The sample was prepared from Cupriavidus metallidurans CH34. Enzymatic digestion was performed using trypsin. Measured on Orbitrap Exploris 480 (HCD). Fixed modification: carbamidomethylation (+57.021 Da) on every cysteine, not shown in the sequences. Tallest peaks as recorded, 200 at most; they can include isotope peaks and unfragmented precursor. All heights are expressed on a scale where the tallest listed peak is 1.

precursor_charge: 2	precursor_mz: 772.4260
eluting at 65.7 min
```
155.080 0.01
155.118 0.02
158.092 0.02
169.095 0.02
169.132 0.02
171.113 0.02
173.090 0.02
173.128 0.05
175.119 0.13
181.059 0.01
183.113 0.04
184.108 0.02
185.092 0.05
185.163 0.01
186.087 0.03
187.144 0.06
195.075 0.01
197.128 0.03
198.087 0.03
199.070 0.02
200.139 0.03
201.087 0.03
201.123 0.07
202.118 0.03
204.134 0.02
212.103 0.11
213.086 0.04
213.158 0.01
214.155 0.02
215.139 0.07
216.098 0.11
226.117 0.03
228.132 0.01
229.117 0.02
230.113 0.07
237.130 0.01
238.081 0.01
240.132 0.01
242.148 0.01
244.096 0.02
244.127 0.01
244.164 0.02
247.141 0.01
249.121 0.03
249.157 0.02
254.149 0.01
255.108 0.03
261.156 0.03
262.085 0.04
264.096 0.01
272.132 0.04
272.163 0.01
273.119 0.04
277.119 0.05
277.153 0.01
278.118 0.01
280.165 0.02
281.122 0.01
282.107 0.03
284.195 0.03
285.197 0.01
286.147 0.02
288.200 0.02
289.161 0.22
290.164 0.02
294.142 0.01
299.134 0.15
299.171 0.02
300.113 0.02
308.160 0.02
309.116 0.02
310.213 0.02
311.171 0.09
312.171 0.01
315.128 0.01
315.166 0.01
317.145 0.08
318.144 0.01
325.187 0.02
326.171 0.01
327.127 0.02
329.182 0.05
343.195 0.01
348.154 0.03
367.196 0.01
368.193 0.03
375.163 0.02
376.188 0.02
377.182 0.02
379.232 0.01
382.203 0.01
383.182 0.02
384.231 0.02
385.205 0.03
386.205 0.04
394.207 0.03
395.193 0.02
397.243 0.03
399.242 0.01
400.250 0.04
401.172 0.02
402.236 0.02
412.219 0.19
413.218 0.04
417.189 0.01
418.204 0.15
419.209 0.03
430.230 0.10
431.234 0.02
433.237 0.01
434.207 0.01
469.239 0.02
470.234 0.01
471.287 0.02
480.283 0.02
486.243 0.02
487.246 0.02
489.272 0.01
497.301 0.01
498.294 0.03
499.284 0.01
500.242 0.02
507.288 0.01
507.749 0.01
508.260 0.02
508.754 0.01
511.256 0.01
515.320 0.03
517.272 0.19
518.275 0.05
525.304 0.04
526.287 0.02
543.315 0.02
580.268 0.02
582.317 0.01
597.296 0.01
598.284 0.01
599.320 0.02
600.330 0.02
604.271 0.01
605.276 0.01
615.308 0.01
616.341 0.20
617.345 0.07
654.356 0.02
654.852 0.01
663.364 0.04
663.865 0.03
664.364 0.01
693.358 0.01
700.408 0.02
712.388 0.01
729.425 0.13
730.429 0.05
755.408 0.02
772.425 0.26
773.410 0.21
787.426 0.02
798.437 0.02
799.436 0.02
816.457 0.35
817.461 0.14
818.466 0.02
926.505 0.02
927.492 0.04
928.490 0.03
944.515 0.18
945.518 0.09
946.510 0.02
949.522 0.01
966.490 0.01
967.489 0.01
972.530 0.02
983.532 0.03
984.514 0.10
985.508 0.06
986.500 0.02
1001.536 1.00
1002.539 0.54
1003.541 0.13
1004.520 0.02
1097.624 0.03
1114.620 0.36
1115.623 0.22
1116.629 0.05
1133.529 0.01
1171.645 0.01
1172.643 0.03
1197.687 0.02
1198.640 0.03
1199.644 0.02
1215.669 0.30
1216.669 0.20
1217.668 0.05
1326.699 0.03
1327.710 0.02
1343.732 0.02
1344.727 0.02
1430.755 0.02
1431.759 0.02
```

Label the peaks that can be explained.
y1 at 175.12 | y2 at 289.16 | y3 at 418.20 | y4 at 517.27 | y5 at 616.34 | y6 at 729.43 | y7 at 816.46 | y8 at 944.52 | y9 at 1001.54 | y10 at 1114.62 | y11 at 1215.67 | y12 at 1343.73 | y13 at 1430.76 | b2 at 201.12 | b3 at 329.18 | b4 at 430.23 | b5 at 543.32 | b6 at 600.33 | y1-NH3 at 158.09 | y2-NH3 at 272.13 | y4-NH3 at 500.24 | y5-NH3 at 599.32 | y8-H2O at 926.51 | y8-NH3 at 927.49 | y9-H2O at 983.53 | y9-NH3 at 984.51 | y11-NH3 at 1198.64 | y12-NH3 at 1326.70 | y12-H2O 2+ at 663.36 | b2-H2O at 183.11 | b3-H2O at 311.17 | b4-H2O at 412.22 | b5-H2O at 525.30 | b5-NH3 at 526.29 | a2 at 173.13 | a4 at 402.24 | a5 at 515.32 | prec 2+ at 772.43 | LG internal at 171.11 | IV-CO internal at 185.16 | GQ internal at 186.09 | TL-CO internal at 187.14 | TL-H2O internal at 197.13 | SQ-H2O internal at 198.09 | QT-CO internal at 202.12 | QT-H2O internal at 212.10 | IV internal at 213.16 | TL internal at 215.14 | SQ internal at 216.10 | VE internal at 229.12 | QT internal at 230.11 | TLG-H2O internal at 254.15 | GQS-H2O internal at 255.11 | TLG internal at 272.16 | GQS internal at 273.12 | SQT-H2O internal at 299.13 | LGQ internal at 299.17 | SQT internal at 317.15 | QTL-H2O internal at 325.19 | QTL internal at 343.20 | LGQS internal at 386.21 | y2 M+1 at 290.16 | b4-H2O M+1 at 413.22 | y3 M+1 at 419.21 | b4 M+1 at 431.23 | y4 M+1 at 518.28 | y5 M+1 at 617.35 | y12-H2O 2+ M+1 at 663.87 | y12-H2O 2+ M+2 at 664.36 | y6 M+1 at 730.43 | y7 M+1 at 817.46 | y7 M+2 at 818.47 | y8-NH3 M+1 at 928.49 | y8 M+1 at 945.52 | y9 M+1 at 1002.54 | y9 M+2 at 1003.54 | y10 M+1 at 1115.62 | y10 M+2 at 1116.63 | y11-NH3 M+1 at 1199.64 | y11 M+1 at 1216.67 | y11 M+2 at 1217.67 | y12-NH3 M+1 at 1327.71 | y12 M+1 at 1344.73 | y13 M+1 at 1431.76

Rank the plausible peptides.
LSQTLGQSIVVENR
Estimated probability: 99%

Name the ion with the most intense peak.
m/z 1001.536 is identified as y9, representing the last 9 residues (GQSIVVENR), charge 1+.

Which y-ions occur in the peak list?
y1, y2, y3, y4, y5, y6, y7, y8, y9, y10, y11, y12 and y13.